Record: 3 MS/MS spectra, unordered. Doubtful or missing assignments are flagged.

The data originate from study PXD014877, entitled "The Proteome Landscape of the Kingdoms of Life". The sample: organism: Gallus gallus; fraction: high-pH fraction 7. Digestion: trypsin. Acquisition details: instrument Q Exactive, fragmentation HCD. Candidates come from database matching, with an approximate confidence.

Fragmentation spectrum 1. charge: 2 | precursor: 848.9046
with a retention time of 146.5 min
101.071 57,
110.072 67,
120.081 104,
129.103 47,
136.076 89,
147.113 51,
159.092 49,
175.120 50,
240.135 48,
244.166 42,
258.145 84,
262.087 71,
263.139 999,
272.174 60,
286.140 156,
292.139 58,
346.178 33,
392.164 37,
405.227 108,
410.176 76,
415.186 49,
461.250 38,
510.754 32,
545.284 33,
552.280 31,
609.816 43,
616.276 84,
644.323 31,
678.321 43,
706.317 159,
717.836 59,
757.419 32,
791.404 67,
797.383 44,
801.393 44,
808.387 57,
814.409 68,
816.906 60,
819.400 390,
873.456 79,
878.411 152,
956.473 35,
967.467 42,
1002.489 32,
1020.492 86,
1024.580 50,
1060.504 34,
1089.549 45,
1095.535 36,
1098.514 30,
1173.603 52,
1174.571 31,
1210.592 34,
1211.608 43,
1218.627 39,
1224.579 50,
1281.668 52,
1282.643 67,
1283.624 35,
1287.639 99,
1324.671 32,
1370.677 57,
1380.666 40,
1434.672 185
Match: DGIEPGHIPGSLNM[Oxidation]PF (very strong)
Chemical formula: C75H113N19O24S
Precursor error: +1.2 ppm
Cleavages seen: 8 of 15
What each peak is: 263.139 y2, 819.400 b8, 1434.672 b14, 706.317 b7, 286.140 b3, 878.411 y8, 405.227 internal PGHI, 120.081 imm F, 1287.639 b13, 258.145 a3, 616.276 internal PGSLNM[Oxidation], 410.176 y3, 262.087 internal NM[Oxidation], 814.409 y8-CH4SO, 791.404 a8, 1282.643 y12, 110.072 imm H, 816.906 precursor-CH4SO++, 717.836 b14++, 292.139 internal PGH, 1370.677 b14-CH4SO, 1173.603 b12, 415.186 b4, 801.393 b8-H2O, 678.321 a7, 1218.627 y12-CH4SO, 392.164 y3-H2O, 1060.504 b11, 346.178 y3-CH4SO, 644.323 b13++

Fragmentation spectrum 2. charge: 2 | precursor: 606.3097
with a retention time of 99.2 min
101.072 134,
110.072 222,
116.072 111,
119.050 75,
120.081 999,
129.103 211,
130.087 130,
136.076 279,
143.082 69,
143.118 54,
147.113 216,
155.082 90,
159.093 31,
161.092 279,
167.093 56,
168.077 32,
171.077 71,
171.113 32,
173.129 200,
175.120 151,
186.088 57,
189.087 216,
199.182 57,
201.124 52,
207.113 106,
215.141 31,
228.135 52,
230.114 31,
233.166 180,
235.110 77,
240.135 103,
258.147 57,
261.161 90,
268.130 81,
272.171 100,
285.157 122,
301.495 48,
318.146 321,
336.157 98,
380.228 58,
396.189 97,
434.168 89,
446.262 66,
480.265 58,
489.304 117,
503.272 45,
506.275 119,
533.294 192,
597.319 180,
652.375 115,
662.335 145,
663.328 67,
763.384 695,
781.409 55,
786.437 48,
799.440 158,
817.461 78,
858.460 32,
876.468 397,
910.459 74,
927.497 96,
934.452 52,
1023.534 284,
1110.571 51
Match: TSFLTESGLEK (very strong)
Chemical formula: C53H86N12O20
Precursor error: -2.7 ppm
Cleavages seen: 8 of 10
What each peak is: 120.081 imm F, 763.384 y7, 876.468 y8, 318.146 b3-H2O, 1023.534 y9, 161.092 a2, 147.113 y1, 189.087 b2, 129.103 y1-H2O, 533.294 y5, 233.166 internal FL-CO, 662.335 y6, 130.087 y1-NH3, 207.113 internal SF-CO, 336.157 b3, 261.161 internal FL, 235.110 internal SF, 171.077 b2-H2O, 446.262 y4, 258.147 y2-H2O, 143.118 internal GL-CO, 1110.571 y10, 503.272 y9-H2O++, 858.460 y8-H2O, 171.113 internal GL, 215.141 internal LT

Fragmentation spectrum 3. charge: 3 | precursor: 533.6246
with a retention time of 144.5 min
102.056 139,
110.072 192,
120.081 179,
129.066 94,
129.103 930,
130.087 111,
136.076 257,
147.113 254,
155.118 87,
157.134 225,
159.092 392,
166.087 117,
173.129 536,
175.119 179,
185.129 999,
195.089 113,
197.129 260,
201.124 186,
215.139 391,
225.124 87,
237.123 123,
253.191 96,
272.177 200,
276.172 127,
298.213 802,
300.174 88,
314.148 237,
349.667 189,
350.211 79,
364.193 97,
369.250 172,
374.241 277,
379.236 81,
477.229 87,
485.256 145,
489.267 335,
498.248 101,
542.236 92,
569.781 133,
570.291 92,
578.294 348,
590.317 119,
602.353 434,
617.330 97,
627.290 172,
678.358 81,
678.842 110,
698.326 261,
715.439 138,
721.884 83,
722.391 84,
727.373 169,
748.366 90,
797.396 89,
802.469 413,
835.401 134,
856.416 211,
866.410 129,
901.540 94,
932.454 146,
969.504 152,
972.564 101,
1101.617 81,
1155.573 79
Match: [Carbamidomethyl]-VFGHEAVSLLDGGLK (weak); or VFGH[Carbamidomethyl]EAVSLLDGGLK (very weak)
What each peak is (best match): 129.103 a1, 602.353 y6, 802.469 y8, 489.267 y5, 374.241 y4, 698.326 b6, 147.113 y1, 314.148 b5++, 110.072 imm H, 349.667 b6++, 120.081 imm F, 627.290 b5, 102.056 imm E, 715.439 y7, 866.410 b8-H2O, 276.172 a2, 130.087 y1-NH3, 498.248 b4, 901.540 y9, 797.396 b7, 722.391 y14++ iso1, 721.884 y14++, 1101.617 y11